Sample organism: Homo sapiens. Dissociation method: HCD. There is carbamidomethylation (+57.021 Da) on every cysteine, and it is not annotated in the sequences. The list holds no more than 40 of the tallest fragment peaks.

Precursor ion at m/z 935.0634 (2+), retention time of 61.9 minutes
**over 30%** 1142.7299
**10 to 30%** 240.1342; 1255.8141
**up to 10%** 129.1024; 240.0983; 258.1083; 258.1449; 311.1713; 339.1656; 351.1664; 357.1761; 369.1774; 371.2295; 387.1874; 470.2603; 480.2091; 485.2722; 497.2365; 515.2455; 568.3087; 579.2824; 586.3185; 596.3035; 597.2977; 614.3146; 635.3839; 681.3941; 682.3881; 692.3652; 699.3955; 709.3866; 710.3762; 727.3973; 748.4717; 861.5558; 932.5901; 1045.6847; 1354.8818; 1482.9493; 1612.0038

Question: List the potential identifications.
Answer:
#1 EKEQVIPIALLSLLFR, probability 0.99

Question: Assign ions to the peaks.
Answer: y5 at 635.3839; y6 at 748.4717; y7 at 861.5558; y8 at 932.5901; y9 at 1045.6847; y10 at 1142.7299; y11 at 1255.8141; y12 at 1354.8818; y13 at 1482.9493; b2 at 258.1449; b3 at 387.1874; b4 at 515.2455; b5 at 614.3146; b6 at 727.3973; b2-H2O at 240.1342; b3-H2O at 369.1774; b4-H2O at 497.2365; b5-H2O at 596.3035; b6-H2O at 709.3866; b6-NH3 at 710.3762; a5 at 586.3185; EQ-H2O internal at 240.0983; EQ internal at 258.1083; EQV-H2O internal at 339.1656; EQV internal at 357.1761; EQVI internal at 470.2603; KEQV internal at 485.2722

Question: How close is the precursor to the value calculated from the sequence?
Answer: theoretical_mz=935.0640; error=-0.7 ppm.